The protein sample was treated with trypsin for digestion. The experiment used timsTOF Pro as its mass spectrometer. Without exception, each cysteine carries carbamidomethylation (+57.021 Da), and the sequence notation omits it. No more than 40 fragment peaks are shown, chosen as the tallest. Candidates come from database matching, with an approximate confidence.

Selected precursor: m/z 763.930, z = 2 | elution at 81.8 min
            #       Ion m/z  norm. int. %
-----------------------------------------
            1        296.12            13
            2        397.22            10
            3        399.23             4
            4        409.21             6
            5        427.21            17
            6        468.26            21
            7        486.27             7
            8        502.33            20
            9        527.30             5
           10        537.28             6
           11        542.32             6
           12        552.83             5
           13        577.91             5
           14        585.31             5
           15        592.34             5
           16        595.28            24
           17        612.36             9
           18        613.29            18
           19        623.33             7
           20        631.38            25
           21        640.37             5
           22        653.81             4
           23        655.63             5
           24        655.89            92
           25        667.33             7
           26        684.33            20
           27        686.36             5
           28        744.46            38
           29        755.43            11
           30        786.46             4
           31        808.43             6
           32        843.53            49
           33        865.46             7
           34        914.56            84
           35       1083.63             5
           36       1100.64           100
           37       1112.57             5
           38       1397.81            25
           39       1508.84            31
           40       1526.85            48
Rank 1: ESPLWAVIENLKK
Probability: 99%
Competing matches: none
Formula: C71H115N17O20
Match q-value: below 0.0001
Protein: Vitellogenin 3, phosvitinless (vtg3, A0A8D0AVN1)
Assignments: 502.33 y4 | 631.38 y5 | 744.46 y6 | 843.53 y7 | 914.56 y8 | 1100.64 y9 | 655.89 y11 2+ | 1397.81 y12 | 427.21 b4 | 613.29 b5 | 684.33 b6 | 542.32 y9-NH3 2+ | 296.12 b3-H2O | 409.21 b4-H2O | 595.28 b5-H2O | 1526.85 p | 397.22 int. PLW | 468.26 int. PLWA